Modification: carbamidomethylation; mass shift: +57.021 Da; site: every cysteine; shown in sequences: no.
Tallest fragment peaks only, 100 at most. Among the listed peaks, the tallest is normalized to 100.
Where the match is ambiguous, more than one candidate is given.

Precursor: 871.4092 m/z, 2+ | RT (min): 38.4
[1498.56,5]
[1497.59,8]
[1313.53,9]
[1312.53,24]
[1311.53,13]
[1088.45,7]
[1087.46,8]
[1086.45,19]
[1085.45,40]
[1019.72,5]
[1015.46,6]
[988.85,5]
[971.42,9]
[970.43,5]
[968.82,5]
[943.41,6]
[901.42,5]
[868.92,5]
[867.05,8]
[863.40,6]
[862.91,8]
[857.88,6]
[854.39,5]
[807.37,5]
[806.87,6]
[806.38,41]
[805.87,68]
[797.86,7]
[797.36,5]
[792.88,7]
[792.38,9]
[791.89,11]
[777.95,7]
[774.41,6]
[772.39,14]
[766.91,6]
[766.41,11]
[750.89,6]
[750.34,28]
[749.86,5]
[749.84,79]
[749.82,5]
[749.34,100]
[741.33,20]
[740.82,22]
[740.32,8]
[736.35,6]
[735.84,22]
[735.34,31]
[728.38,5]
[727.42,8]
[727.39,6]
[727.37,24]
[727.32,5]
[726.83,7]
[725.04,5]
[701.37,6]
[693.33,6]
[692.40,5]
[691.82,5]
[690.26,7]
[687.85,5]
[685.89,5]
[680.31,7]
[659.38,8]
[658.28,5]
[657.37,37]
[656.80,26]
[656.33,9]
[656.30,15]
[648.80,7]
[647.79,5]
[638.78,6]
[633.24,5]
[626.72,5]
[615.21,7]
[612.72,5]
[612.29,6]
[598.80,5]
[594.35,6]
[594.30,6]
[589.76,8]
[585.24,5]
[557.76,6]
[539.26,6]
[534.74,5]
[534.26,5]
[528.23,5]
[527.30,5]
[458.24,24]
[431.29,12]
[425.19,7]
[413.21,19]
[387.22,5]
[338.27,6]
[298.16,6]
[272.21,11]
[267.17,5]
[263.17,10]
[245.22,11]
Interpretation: RWDPTANEDPEWIL 0.99
Modifications: none
Chemical formula: C79H112N20O25
Precursor mass error: -4.0 ppm
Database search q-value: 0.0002
From protein: Reticulocalbin-2 (RCN2, Q14257)
Location: 216-229
Ions assigned:
245.22  y2+
413.21  y3-H2O+
431.29  y3+
458.24  b3+
527.30  a4+
656.30  b5+
657.37  y5+
658.28  y5+ isotope
727.37  b6+
749.34  b12++
772.39  y6+
805.87  b13++
901.42  y7+
970.43  b8+
1015.46  y8+
1085.45  b9+
1311.53  b11+
1497.59  b12+
1498.56  b12+ isotope

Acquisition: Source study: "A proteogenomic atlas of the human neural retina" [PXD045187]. organism=Homo sapiens. The sample: material: neural retina; clinical group: healthy (no visual impairment). The sample was digested using chymotrypsin. MS used: timsTOF Pro 2. Expect fragment mass errors of up to 0.5 m/z.